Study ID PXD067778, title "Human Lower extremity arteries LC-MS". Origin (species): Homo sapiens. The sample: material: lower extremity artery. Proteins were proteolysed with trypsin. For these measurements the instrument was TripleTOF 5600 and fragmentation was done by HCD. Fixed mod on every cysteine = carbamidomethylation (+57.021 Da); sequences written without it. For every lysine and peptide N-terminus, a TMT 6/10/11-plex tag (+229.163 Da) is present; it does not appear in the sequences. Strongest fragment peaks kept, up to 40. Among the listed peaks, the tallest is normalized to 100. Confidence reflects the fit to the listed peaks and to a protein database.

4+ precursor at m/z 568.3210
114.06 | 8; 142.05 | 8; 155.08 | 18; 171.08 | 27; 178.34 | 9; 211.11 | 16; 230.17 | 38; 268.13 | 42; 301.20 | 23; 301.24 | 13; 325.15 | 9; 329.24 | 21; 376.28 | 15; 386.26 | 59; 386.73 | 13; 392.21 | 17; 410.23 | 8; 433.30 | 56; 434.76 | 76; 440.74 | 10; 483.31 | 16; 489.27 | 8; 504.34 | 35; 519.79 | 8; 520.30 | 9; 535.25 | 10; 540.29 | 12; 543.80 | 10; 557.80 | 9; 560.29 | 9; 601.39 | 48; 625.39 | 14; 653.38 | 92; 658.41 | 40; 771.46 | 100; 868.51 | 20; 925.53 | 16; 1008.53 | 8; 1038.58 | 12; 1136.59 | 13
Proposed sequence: VGPP[Oxidation]GPAGAPGPAGPLGEP[Oxidation]GK - 20%; alternatively VGPP[Oxidation]GPAGAP[Oxidation]GPAGPLGEPGK - 15%
The doubt is over which residue is modified.
Observed mass: 2269.255 Da
Ion assignments, assuming the first:
y1+ 376.28
y2+ 433.30
b1+ 329.24
b2+ 386.26
b3+ 483.31
b5+ 653.38
y7-NH3+ 925.53
a1+ 301.24
a5+ 625.39
int(GPP[Oxidation]) 268.13
int(GPP[Oxidation]G) 325.15
tag ion 230.17